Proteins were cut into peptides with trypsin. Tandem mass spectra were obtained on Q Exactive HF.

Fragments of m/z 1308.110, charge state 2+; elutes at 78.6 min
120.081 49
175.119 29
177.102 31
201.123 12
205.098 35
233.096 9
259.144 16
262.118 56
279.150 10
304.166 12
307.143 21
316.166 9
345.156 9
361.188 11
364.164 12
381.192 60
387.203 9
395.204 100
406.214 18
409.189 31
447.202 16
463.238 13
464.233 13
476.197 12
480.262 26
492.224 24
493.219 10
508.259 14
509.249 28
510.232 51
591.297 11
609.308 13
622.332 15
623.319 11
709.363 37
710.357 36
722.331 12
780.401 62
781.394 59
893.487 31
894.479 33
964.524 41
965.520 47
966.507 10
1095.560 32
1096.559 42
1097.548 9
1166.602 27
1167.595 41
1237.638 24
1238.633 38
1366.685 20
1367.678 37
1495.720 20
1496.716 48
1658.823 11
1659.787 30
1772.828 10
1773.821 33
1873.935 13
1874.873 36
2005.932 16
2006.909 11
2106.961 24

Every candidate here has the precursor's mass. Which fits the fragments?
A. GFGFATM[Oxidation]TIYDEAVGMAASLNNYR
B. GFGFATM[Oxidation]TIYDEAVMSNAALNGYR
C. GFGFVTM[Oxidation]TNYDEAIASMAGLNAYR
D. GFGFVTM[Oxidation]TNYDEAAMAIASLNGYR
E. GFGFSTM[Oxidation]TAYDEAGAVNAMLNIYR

D

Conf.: highly likely
Peaks accounted for:
imm(F) 120.08
y1 175.12
a2 177.10
int(VT) 201.12
b2 205.10
b3 262.12
int(GFV) 304.17
a4 381.19
y3 395.20
b4 409.19
a5 480.26
y4-17 492.22
b5 508.26
y4 509.25
b6-18 591.30
b6 609.31
y5 622.33
y6 709.36
y7 780.40
y8 893.49
y9 964.52
y9 iso1 965.52
y10 1095.56
y10 iso1 1096.56
y11 1166.60
y12 1237.64
y13 1366.69
y18 2006.91
b20 2106.96